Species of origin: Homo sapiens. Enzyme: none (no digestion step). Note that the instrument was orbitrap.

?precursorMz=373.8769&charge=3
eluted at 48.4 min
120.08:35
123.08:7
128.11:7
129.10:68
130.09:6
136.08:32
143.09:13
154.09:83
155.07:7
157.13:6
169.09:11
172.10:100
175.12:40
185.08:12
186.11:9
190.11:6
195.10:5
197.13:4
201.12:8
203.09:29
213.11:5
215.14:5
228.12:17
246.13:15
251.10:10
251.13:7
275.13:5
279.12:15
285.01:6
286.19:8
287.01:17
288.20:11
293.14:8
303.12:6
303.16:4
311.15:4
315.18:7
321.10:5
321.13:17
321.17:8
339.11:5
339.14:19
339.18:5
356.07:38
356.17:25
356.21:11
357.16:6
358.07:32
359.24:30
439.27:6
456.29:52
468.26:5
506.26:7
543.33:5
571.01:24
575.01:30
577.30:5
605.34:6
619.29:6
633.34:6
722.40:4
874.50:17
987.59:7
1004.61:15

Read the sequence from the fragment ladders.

At charge 3+, a precursor m/z of 373.8769 gives a neutral mass of 1118.609 Da.

In the y series, reading runs from the C-terminus and begins at water plus a proton (19.018):
y1 175.12: +156.10 = R
y2 288.20: +113.08 = L/I
y3 359.24: +71.04 = A
y4 456.29: +97.05 = P
y5 543.33: +87.04 = S
Last y ion to whole peptide (MH+): 576.29 = a gap, not read here

The b ladder begins at 1.007 (a proton) and is read from the N-terminus:
b? 506.26: +505.25 = a gap, not read here
b? 577.30: +71.04 = A

Combined: <gap 505.25>ASPALR. These steps give only the mass of each gap. Read L as L or I.

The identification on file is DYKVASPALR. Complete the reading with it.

DYKV weighs 505.254, for the gap of 505.25.
Its calculated mass is 1118.608 Da, and the precursor gives 1118.609.

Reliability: 99%
Assigned peaks: 456.29: y4, 175.12: y1, 136.08: imm(Y), 359.24: y3, 288.20: y2, 251.10: a2, 506.26: b4, 439.27: y4-NH3, 577.30: b5, 543.33: y5